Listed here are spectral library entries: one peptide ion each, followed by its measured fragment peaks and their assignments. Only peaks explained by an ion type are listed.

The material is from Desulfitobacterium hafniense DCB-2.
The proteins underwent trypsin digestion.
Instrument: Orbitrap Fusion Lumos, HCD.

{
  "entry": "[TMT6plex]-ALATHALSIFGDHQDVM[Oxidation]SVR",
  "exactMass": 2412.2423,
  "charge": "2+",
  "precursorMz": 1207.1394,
  "peaks": [[110.072, 10, "Imm-H"], [175.121, 20, "y1"], [209.105, 7, "internal HA"], [230.172, 42, "whole tag"], [257.164, 5, "y2-NH3"], [266.127, 6, "internal HQ"], [273.215, 17, "a1"], [274.190, 11, "y2"], [301.210, 50, "b1"], [310.154, 7, "internal ATH"], [361.223, 8, "y3"], [381.154, 5, "internal DHQ"], [386.300, 13, "a2"], [414.296, 49, "b2"], [423.239, 7, "internal LATH"], [444.260, 8, "y4-CH4SO"], [457.339, 10, "a3"], [485.333, 59, "b3"], [543.330, 54, "y5-CH4SO"], [558.387, 11, "a4"], [568.371, 14, "b4-H2O"], [586.382, 53, "b4"], [607.329, 6, "y5"], [695.447, 22, "a5"], [705.431, 11, "b5-H2O"], [723.442, 40, "b5"], [766.484, 8, "a6"], [786.418, 7, "y7-CH4SO"], [794.480, 39, "b6"], [895.472, 4, "b15-NH3 2+"], [903.977, 8, "b15 2+"], [907.566, 20, "b7"], [923.477, 100, "y8-CH4SO"], [976.587, 19, "b8-H2O"], [987.479, 10, "y8"], [994.596, 16, "b8"], [1038.504, 6, "y9-CH4SO"], [1089.668, 6, "b9-H2O"], [1095.526, 13, "y10-CH4SO"], [1107.681, 5, "b9"], [1175.137, 13, "parent-CH4SO 2+"], [1242.596, 18, "y11-CH4SO"], [1355.679, 7, "y12-CH4SO"], [1426.797, 11, "b12"], [1442.712, 23, "y13-CH4SO"], [1555.793, 8, "y14-CH4SO"], [1626.842, 12, "y15-CH4SO"], [1935.976, 5, "y18-CH4SO"]]
}
Match probability: 99%